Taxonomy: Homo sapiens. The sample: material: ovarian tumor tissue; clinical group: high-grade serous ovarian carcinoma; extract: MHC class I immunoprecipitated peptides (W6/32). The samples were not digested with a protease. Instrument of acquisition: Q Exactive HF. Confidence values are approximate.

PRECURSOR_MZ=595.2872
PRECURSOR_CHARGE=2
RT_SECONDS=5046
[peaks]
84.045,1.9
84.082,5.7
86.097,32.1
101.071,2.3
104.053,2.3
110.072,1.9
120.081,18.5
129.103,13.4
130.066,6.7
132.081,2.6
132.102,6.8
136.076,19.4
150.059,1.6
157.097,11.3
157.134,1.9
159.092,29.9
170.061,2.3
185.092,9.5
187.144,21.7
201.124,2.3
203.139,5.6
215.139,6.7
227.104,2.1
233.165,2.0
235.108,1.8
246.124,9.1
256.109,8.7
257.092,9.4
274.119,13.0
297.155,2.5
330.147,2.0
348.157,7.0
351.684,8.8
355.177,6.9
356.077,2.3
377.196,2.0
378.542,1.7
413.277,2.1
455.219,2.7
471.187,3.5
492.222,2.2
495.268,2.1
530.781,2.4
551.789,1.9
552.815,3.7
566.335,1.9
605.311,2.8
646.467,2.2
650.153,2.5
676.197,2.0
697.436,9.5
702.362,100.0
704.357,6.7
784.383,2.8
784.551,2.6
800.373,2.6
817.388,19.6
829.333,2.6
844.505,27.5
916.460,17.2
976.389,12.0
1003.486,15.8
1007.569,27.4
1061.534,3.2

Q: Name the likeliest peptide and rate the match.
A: WSVDPLDRAM
Probability correct: 99%

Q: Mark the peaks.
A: {"702.362": "y6+", "86.097": "imm(L/I)", "159.092": "imm(W)", "817.388": "y7+", "916.460": "y8+", "1003.486": "y9+", "274.119": "b2+", "246.124": "a2+", "351.684": "y6++", "256.109": "b2-H2O+", "355.177": "b3-H2O+", "605.311": "y5+", "800.373": "y7-NH3+", "104.053": "imm(M)", "492.222": "y4+", "377.196": "y3+", "150.059": "y1+"}